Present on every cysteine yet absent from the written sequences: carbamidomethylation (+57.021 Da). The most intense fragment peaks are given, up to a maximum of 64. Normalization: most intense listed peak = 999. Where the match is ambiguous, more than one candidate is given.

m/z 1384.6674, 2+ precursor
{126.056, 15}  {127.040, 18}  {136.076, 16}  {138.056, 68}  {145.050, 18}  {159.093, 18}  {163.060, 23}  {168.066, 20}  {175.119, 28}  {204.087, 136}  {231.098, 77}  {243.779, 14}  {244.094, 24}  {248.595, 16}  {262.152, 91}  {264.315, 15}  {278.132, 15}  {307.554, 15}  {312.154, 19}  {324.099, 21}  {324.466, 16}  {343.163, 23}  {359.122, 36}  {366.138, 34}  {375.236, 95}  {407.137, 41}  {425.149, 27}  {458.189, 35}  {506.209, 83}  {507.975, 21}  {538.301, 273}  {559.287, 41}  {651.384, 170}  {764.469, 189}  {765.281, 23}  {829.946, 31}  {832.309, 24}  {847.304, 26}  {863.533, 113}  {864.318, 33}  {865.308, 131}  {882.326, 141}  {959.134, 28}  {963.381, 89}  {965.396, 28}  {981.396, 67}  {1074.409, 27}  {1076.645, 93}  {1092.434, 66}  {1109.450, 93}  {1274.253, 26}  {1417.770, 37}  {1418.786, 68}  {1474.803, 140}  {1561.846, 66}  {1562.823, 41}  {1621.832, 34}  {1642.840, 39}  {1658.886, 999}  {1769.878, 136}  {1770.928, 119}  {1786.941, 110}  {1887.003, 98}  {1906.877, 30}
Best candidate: CYTVDNEVQPSGPEDNVVIIYLSR selected as M+1
Probability correct: 90%
Lower-ranked matches: n/a
Modifications: only the fixed ones; Share of listed intensity explained: 74%; Backbone bonds with an ion: 16 of 23; Organism: Homo sapiens; Residues the ladder does not order: C1-Y2, V4-E7, P13-D15, N16-V17
Fragment ions:
ion	m/z
y1 +R	175.119
y2 +S	262.152
y3 +L	375.236
y4 +Y	538.301
y5 +I	651.384
y6 +I	764.469
y7 +V	863.533
y9 +NV	1076.645
y12 +PED	1417.770
y13 +G	1474.803
y14 +S	1561.846
y15 +P	1658.886
y15 2+	829.946
y16 +Q	1786.941
b2 +CY	324.099
b3 +T	425.149
b7	882.326
b8 +V	981.396
b9 +Q	1109.450
y16-NH3	1769.878
b3-H2O	407.137
b4-H2O	506.209
b7-H2O	864.318
b7-NH3	865.308
b8-H2O	963.381
b9-NH3	1092.434
internal NE	244.094
internal NEV	343.163
internal DNE	359.122
internal VDNE	458.189
imm. Y	136.076

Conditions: Species of origin: Homo sapiens. Fragment ions were generated by HCD.